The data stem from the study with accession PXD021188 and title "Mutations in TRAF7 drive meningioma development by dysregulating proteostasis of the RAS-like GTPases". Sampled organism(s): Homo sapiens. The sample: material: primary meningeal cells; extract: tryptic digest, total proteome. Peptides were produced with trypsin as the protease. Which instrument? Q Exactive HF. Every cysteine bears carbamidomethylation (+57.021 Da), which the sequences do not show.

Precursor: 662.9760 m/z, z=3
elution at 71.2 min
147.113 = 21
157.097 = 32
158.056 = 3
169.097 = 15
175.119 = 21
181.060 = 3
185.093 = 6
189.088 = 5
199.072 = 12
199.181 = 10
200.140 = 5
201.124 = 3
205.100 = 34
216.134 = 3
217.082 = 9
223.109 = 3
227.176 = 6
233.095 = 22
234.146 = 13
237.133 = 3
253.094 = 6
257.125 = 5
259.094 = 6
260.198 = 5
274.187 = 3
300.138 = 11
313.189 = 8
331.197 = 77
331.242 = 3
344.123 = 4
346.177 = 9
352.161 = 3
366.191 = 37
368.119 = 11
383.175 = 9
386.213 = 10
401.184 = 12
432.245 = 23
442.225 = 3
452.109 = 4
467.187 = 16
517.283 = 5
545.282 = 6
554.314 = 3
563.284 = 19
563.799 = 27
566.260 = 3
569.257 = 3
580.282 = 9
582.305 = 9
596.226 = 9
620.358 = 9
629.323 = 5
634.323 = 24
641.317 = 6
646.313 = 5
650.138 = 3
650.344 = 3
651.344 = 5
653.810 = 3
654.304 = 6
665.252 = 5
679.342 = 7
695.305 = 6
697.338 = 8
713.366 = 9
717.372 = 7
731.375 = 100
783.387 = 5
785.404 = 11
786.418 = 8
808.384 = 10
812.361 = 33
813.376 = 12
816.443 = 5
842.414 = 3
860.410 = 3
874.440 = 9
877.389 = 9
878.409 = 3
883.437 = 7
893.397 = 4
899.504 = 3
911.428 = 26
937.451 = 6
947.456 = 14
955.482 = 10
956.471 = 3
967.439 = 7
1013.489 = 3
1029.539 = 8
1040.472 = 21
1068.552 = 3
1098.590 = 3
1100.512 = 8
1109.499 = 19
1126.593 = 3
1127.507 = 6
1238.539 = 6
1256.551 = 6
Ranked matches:
* TMIVHDDVESEPAMTPSK - almost certain
Mods: none | Chemical formula: C83H135N21O31S2 | Precursor mass error: -0.6 ppm | Backbone bonds with an ion: 15 of 17 | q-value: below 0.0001 | Protein match: Mitogen-activated protein kinase kinase kinase kinase 4 (MAP4K4, O95819) | Organism: Homo sapiens | Residues the ladder does not order: T1-M2, V4-H5
Fragment ions:
147.113	y1
157.097	y3-H2O++
169.097	internal PA
185.093	internal PS
189.088	internal ES-CO
199.072	internal ES-H2O
205.100	a2
216.134	y2-H2O
217.082	internal ES
233.095	b2
234.146	y2
237.133	internal VH
253.094	internal HD
300.138	internal PAM
313.189	y3-H2O
331.197	y3
346.177	b3
352.161	internal VHD
366.191	y7++
368.119	internal HDD
401.184	internal PAMT
432.245	y4
467.187	internal VHDD
554.314	a5
563.284	y5
582.305	b5
634.323	y6
697.338	b6
713.366	y7-H2O
731.375	y7
812.361	b7
842.414	y8-H2O
860.410	y8
877.389	b16++
883.437	a8
911.428	b8
947.456	y9
1040.472	b9
1109.499	b10-H2O
1127.507	b10
1238.539	b11-H2O
1256.551	b11